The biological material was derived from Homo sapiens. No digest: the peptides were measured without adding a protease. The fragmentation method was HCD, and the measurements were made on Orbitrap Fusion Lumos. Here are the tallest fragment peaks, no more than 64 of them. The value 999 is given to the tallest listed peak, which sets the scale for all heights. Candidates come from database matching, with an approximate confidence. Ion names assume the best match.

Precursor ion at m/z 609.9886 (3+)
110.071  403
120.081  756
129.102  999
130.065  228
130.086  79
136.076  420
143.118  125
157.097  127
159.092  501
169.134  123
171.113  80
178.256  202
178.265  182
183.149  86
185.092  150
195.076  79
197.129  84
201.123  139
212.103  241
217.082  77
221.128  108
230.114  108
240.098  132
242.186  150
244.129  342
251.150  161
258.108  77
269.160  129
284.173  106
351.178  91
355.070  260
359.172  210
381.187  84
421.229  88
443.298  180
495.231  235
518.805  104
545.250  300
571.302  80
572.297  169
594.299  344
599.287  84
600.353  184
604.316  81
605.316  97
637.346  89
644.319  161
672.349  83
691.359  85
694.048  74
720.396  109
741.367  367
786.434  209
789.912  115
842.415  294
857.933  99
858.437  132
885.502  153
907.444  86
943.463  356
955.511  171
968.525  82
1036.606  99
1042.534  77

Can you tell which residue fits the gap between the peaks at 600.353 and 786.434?
That is a gap of 186.081, so it matches tryptophan (W) (residue mass 186.079).

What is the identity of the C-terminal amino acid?
Glutamine (Q).

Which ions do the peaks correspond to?
| m/z | ion |
|---|---|
| 120.081 | F immonium |
| 159.092 | W immonium |
| 110.071 | H immonium |
| 741.367 | y6 |
| 943.463 | y8 |
| 594.299 | y5 |
| 244.129 | y2 |
| 545.250 | internal PNFW |
| 842.415 | y7 |
| 495.231 | y4 |
| 359.172 | internal PNF |
| 786.434 | b6 |
| 600.353 | b5 |
| 644.319 | internal PNFWV |
| 885.502 | b7 |
| 242.186 | b2 |
| 351.178 | internal VNH |
| 381.187 | y3 |
| 604.316 | precursor-NH3+++ |
| 1042.534 | y9 |

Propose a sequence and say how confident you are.
KIPNFWVTTFVNHPQ - 0.99